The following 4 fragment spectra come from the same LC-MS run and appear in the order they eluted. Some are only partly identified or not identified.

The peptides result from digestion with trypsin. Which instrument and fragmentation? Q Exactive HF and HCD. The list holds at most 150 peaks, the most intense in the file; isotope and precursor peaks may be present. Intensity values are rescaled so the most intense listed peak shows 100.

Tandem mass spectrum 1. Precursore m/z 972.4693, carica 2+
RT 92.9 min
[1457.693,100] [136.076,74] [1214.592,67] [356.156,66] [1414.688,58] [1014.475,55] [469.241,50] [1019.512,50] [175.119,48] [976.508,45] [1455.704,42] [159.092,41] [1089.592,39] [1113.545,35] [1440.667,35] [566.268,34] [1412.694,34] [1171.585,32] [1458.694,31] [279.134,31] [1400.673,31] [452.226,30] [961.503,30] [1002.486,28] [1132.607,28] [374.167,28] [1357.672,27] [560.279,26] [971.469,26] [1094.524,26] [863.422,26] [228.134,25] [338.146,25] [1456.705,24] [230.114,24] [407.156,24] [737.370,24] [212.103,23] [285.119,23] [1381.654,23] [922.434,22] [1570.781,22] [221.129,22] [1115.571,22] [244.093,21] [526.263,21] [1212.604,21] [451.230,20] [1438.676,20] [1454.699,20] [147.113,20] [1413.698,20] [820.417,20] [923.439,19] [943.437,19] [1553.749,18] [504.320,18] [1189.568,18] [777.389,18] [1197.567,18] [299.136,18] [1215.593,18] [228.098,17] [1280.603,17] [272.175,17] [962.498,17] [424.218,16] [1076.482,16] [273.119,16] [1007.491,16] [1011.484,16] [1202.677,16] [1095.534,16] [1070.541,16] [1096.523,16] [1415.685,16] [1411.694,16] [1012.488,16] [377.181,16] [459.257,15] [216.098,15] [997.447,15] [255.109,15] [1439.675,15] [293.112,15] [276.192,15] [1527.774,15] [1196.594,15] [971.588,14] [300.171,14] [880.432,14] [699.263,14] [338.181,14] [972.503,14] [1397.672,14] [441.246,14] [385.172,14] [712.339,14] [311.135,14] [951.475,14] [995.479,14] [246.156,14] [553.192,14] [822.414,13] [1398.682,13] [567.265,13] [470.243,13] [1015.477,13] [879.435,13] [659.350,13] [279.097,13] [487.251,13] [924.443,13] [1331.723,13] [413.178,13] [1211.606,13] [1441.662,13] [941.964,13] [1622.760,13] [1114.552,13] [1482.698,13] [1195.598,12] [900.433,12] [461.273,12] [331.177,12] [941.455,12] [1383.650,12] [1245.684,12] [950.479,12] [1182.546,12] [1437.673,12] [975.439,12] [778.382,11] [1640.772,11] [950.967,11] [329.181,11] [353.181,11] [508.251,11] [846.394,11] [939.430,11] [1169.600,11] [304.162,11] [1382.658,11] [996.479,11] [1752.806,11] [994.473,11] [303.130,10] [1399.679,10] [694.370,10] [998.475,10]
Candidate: unassigned

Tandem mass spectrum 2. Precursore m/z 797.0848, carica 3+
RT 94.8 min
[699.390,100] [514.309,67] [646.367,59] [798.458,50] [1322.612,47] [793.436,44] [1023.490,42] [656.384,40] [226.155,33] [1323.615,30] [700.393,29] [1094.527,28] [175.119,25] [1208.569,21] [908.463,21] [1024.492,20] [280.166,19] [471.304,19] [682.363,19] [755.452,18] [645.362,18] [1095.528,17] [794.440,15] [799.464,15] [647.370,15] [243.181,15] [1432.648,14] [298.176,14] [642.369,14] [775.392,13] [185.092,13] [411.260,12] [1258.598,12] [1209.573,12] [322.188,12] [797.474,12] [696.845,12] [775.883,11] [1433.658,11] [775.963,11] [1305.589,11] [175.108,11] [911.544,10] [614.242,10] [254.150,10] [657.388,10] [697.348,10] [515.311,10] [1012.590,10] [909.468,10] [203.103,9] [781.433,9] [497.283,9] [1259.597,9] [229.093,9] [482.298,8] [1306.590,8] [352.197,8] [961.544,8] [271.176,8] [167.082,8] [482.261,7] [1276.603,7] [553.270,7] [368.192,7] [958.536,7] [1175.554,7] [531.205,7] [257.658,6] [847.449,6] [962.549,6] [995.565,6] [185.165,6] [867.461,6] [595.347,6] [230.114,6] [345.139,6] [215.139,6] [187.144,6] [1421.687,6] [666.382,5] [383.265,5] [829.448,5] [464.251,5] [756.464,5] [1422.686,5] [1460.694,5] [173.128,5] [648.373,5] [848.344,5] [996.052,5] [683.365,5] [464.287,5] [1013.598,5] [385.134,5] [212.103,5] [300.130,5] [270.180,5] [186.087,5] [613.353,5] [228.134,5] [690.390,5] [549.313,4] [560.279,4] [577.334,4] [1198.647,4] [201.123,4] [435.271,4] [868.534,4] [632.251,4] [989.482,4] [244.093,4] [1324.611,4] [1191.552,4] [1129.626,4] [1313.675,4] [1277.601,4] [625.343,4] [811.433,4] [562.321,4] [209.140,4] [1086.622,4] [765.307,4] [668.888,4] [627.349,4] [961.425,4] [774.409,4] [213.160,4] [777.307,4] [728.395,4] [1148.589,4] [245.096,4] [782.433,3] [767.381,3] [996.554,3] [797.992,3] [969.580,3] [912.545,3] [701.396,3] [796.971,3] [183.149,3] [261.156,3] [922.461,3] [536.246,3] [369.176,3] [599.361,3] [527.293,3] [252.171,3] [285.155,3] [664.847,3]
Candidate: TTPSIIAYTQDGETLVGQPAK[Carbamyl]R
ID confidence: 0.90
Modified residues: carbamylation on K21 | Matched intensity: 32% | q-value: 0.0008 | Order not fixed by the main ion series: P3-I6, A7-Y8, T9-Q10, G12-E13, L15-V16, P19-K21
Ion assignments:
175.108: a2
175.119: y1
185.092: b2-H2O
203.103: b2
257.658: y4++
270.180: LVG internal
280.166: PSI-H2O internal
285.155: VGQ internal
298.176: PSI internal
345.139: TQD internal
369.176: b4-H2O
411.260: PSII internal
482.261: b5-H2O
482.298: PSIIA internal
497.283: y4-NH3
514.309: y4
515.311: y4 isotope
562.321: y10-H2O++
595.347: b6-H2O
613.353: b6
625.343: y5-NH3
642.369: y5
645.362: PSIIAY internal
666.382: b7-H2O
682.363: y6-NH3
683.365: y6-NH3 isotope
699.390: y6
700.393: y6 isotope
701.396: y6 2nd isotope
781.433: y7-NH3
782.433: y7-NH3 isotope
829.448: b8-H2O
847.449: b8
911.544: y8
912.545: y8 isotope
995.565: y9-NH3
1012.590: y9
1013.598: y9 isotope
1198.647: y11
1313.675: y12
1460.694: b14-H2O

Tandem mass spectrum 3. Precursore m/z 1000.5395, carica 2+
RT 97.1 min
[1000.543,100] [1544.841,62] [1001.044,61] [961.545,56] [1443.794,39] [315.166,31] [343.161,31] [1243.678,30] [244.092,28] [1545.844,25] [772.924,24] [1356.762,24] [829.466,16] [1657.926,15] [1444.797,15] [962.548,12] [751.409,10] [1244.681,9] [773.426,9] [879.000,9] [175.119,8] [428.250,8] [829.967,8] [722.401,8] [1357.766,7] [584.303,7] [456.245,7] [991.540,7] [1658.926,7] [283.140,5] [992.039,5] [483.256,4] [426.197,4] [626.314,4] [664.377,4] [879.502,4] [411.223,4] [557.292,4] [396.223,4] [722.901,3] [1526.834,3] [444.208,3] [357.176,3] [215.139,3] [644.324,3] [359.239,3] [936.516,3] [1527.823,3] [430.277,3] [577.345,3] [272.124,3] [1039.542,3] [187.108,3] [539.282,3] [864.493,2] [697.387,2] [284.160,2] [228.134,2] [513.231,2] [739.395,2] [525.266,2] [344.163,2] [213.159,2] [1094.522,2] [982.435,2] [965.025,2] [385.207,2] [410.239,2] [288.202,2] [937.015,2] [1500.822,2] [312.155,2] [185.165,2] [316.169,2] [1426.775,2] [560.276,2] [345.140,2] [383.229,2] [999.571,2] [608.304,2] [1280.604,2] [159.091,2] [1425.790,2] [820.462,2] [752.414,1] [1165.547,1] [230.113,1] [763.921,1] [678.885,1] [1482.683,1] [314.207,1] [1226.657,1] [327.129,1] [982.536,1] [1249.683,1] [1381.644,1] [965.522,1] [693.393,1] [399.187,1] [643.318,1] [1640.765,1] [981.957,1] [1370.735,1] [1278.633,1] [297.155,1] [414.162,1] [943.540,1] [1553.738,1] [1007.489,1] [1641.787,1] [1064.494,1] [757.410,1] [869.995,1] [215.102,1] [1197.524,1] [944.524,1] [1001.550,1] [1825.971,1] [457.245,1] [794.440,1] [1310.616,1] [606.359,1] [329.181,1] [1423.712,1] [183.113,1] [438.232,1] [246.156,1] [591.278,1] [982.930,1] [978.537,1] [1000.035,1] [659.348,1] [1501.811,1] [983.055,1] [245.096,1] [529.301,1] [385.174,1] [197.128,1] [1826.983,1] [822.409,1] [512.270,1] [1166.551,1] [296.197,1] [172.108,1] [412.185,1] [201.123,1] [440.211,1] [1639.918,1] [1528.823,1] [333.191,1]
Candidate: AGDVITSLN[Ammonia-loss]GKPISSFAALR
ID confidence: 0.75
Ion assignments:
175.119: y1
183.113: SL-H2O internal
185.165: VI-CO internal
187.108: DV-CO internal
197.128: IT-H2O internal
201.123: SL internal
213.159: VI internal
215.102: DV internal
215.139: IT internal
244.092: b3
245.096: b3 isotope
272.124: GDV internal
283.140: N[Ammonia-loss]GK internal
288.202: y2
296.197: VIT-H2O internal
314.207: VIT internal
315.166: a4
316.169: a4 isotope
343.161: b4
344.163: b4 isotope
359.239: y3
385.207: GDVI internal
396.223: LN[Ammonia-loss]GK internal
399.187: TSLN[Ammonia-loss] internal
428.250: a5
430.277: y4
438.232: b5-H2O
456.245: b5
457.245: b5 isotope
529.301: a6
539.282: b6-H2O
557.292: b6
577.345: y5
626.314: b7-H2O
644.324: b7
664.377: y6
678.885: y13++
722.401: y14++
722.901: y14++ isotope
739.395: b8-H2O
751.409: y7
752.414: y7 isotope
757.410: b8
763.921: y15-H2O++
772.924: y15++
773.426: y15++ isotope
820.462: y16-H2O++
829.466: y16++
829.967: y16++ isotope
864.493: y8
869.995: y17-H2O++
879.000: y17++
879.502: y17++ isotope
936.516: y18++
937.015: y18++ isotope
943.540: y9-H2O
944.524: y9-NH3
961.545: y9
962.548: y9 isotope
965.025: y19++
965.522: y19++ isotope
991.540: parent-H2O++
992.039: parent-H2O++ isotope
1000.543: parent++
1001.044: parent++ isotope
1001.550: parent++ 2nd isotope
1039.542: b11
1226.657: y12-NH3
1243.678: y12
1244.681: y12 isotope
1249.683: b13
1356.762: y13
1357.766: y13 isotope
1425.790: y14-H2O
1426.775: y14-NH3
1443.794: y14
1444.797: y14 isotope
1526.834: y15-H2O
1544.841: y15
1545.844: y15 isotope
1639.918: y16-H2O
1657.926: y16
1658.926: y16 isotope
1825.971: b19
1826.983: b19 isotope

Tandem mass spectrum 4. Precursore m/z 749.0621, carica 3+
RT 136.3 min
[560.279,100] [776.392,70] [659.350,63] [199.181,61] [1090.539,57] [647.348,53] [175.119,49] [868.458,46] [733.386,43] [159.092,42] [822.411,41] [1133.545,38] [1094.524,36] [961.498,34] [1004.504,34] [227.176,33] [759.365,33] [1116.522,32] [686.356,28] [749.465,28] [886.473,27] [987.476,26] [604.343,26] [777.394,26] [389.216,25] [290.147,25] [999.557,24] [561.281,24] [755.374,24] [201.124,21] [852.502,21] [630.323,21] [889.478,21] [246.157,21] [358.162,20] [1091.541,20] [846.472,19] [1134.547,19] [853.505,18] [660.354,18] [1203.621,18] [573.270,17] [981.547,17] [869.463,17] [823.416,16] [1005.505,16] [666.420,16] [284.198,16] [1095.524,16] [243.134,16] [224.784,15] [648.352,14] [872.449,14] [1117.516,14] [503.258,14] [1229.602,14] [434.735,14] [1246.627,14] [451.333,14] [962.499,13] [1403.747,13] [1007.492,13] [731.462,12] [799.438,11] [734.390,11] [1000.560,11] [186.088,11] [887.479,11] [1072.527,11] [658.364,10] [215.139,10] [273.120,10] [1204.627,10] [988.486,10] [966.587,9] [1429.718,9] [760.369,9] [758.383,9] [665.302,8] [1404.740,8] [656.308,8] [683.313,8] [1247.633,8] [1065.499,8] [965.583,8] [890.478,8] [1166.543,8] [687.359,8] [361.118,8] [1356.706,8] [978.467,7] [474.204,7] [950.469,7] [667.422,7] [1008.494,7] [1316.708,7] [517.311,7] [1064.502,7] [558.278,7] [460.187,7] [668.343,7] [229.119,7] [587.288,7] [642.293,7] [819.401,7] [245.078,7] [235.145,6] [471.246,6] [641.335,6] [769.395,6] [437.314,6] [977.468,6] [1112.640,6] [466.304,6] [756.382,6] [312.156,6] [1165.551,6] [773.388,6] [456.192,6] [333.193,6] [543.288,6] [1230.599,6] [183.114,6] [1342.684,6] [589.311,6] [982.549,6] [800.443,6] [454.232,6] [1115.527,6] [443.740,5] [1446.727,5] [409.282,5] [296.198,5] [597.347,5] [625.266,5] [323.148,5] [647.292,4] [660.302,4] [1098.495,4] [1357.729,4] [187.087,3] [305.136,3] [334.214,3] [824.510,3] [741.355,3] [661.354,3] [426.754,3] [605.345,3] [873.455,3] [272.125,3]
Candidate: ILGMGDVLSLIEDIESK[Carbamyl]VDR
ID confidence: 0.90
Modified residues: carbamylation on K17 | Matched intensity: 48% | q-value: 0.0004 | Order not fixed by the main ion series: M4-D6, S16-K17
Ion assignments:
175.119: y1
183.114: LS-H2O internal
199.181: a2
201.124: LS internal
215.139: IE-CO internal
227.176: b2
229.119: DI internal
243.134: IE internal
245.078: ED internal
272.125: GDV internal
273.120: y2-NH3
284.198: b3
290.147: y2
358.162: IED internal
361.118: GMGD internal
389.216: y3
471.246: LIED internal
543.288: y4-NH3
587.288: b6
630.323: y5-NH3
647.348: y5
648.352: y5 isotope
658.364: a7
668.343: b7-H2O
686.356: b7
687.359: b7 isotope
758.383: y6-H2O
759.365: y6-NH3
760.369: y6-NH3 isotope
776.392: y6
777.394: y6 isotope
799.438: b8
800.443: b8 isotope
868.458: b9-H2O
869.463: b9-H2O isotope
872.449: y7-NH3
873.455: y7-NH3 isotope
886.473: b9
887.479: b9 isotope
889.478: y7
890.478: y7 isotope
981.547: b10-H2O
982.549: b10-H2O isotope
987.476: y8-NH3
988.486: y8-NH3 isotope
999.557: b10
1000.560: b10 isotope
1004.504: y8
1005.505: y8 isotope
1112.640: b11
1115.527: y9-H2O
1116.522: y9-NH3
1117.516: y9-NH3 isotope
1133.545: y9
1134.547: y9 isotope
1229.602: y10-NH3
1230.599: y10-NH3 isotope
1246.627: y10
1247.633: y10 isotope
1342.684: y11-NH3
1356.706: b13
1429.718: y12-NH3